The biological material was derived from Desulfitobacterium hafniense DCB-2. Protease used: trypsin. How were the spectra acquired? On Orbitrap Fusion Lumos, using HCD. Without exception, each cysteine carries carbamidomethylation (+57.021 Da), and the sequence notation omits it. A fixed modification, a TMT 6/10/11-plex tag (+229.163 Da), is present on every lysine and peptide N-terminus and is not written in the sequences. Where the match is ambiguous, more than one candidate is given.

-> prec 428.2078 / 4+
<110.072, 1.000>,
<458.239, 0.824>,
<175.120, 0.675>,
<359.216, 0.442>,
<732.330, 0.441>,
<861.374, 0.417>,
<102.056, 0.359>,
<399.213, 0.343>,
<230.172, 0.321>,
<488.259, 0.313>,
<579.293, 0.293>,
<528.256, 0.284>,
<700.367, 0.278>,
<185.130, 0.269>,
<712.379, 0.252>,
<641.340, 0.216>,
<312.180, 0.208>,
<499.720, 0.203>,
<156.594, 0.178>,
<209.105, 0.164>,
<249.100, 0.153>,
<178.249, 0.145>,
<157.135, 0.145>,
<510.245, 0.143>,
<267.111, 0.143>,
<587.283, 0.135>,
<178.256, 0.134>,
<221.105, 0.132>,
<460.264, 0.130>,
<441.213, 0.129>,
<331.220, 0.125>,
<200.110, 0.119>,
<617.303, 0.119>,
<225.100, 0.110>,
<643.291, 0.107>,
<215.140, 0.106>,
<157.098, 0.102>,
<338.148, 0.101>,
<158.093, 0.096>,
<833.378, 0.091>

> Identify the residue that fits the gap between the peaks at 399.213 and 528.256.
The gap is 129.043, which matches glutamate (E), residue mass 129.043.

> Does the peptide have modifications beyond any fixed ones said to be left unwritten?
Yes, specifically deamidation on Q3.

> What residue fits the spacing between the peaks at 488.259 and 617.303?
The two peaks differ by 129.044; this matches glutamine (Q) with deamidation, residue mass 129.043.

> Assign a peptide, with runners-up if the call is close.
EEQ(+0.98)DEHALESHR
Probability correct: 0.99
Also possible: nothing close

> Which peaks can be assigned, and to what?
Imm-E	102.06
Imm-H	110.07
y2(2+)	156.59
AL-CO internal	157.14
y1-NH3	158.09
y1	175.12
AL internal	185.13
y3(2+)	200.11
HA internal	209.11
SH internal	225.10
tag ion	230.17
EH-H2O internal	249.10
EH internal	267.11
y2	312.18
a1	331.22
EHA internal	338.15
b1	359.22
y3	399.21
a2	460.26
b2	488.26
b6(2+)	499.72
y4-H2O	510.25
y4	528.26
b3	617.30
y5	641.34
y6	712.38
b4	732.33
a5	833.38
b5	861.37

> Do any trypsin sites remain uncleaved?
Count: 0.